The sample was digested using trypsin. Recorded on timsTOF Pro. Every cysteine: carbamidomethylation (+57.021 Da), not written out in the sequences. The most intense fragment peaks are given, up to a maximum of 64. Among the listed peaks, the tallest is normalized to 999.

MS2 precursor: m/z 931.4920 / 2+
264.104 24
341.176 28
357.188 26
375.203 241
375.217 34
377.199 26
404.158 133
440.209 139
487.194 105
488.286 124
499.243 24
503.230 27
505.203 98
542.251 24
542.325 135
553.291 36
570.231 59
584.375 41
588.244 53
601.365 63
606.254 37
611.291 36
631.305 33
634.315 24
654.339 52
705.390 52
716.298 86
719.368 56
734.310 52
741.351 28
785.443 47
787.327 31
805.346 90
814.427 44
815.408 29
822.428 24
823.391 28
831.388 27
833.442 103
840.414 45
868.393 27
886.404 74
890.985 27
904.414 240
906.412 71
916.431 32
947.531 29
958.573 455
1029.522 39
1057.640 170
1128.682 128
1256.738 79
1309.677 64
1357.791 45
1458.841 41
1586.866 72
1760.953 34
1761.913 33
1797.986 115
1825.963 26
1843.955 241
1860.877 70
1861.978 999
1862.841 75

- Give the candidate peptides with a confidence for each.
  * M(ox)GAQTTQAVPFIIIPMK | firm, 99%

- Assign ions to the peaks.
  375.203: y3
488.286: y4
601.365: y5
958.573: y8
1057.640: y9
1128.682: y10
1256.738: y11
1357.791: y12
1458.841: y13
404.158: b4
505.203: b5
606.254: b6
734.310: b7
805.346: b8
904.414: b9
785.443: y14-NH3 2+
487.194: b5-H2O
542.251: b6-CH4SO
588.244: b6-H2O
716.298: b7-H2O
741.351: b8-CH4SO
787.327: b8-H2O
840.414: b9-CH4SO
886.404: b9-H2O
1861.978: precursor
584.375: internal-PFIII

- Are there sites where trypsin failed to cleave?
  None present.